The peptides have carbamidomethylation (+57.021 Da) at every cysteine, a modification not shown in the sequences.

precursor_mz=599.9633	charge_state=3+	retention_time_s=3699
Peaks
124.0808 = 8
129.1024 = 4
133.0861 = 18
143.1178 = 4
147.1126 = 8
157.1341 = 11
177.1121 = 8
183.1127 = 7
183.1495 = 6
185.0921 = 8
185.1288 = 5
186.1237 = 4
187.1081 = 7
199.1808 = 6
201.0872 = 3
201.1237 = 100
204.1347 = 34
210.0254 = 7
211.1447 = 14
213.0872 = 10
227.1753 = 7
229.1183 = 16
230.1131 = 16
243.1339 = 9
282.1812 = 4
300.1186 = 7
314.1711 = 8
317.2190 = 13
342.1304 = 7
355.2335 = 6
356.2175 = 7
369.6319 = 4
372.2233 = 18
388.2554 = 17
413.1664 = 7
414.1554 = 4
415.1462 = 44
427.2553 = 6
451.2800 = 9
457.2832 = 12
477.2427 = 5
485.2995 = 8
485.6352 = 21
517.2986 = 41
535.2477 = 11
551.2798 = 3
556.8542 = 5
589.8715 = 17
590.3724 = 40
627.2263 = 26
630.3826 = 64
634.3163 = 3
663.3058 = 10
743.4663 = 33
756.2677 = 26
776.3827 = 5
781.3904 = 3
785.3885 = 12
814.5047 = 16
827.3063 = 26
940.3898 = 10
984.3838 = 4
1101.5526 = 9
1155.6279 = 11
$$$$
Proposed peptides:
1. DLPSDDPDEALLEAIGK, 99%
Modified residues: none | Elemental formula: C77H124N18O31 | Bond coverage: 10 of 16 | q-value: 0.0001 | Protein match: Glutamine--fructose-6-phosphate aminotransferase [isomerizing] (glmS, P72720) | Location: 139-155 | Organism: Synechocystis sp. | Neutral mass: 1796.868 Da | Order not fixed by the main ion series: D1-L2, P3-D6, P7-E9
Identified fragments: 147.1126 = y1, 204.1347 = y2, 317.2190 = y3, 388.2554 = y4, 517.2986 = y5, 630.3826 = y6, 743.4663 = y7, 814.5047 = y8, 1155.6279 = y11, 785.3885 = y15²⁺, 229.1183 = b2, 984.3838 = b9, 129.1024 = y1-H2O, 186.1237 = y2-H2O, 187.1081 = y2-NH3, 776.3827 = y15-H2O²⁺, 201.1237 = a2, 157.1341 = AL-CO internal, 183.1495 = LP-CO internal, 185.0921 = PS internal, 185.1288 = AL internal, 199.1808 = LL-CO internal, 201.0872 = EA internal, 211.1447 = LP internal, 213.0872 = DP internal, 227.1753 = LL internal, 243.1339 = LE internal, 300.1186 = PSD internal, 314.1711 = EAL internal, 342.1304 = PDE internal, 356.2175 = LLE internal, 413.1664 = PDEA internal, 415.1462 = PSDD internal, 427.2553 = EALL internal, 627.2263 = PSDDPD internal

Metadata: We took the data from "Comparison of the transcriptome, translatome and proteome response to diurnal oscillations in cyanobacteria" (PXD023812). Sample organism: Synechocystis sp. PCC 6803 substr. GT-I. The sample: strain: PCC 6803 substrain GT-I; material: cells; medium: BG-11; setting: turbidostat photobioreactor, artificial day-night light regime, 7% CO2. Proteolytic enzyme: trypsin. MS instrument: Q Exactive HF | fragmentation: HCD.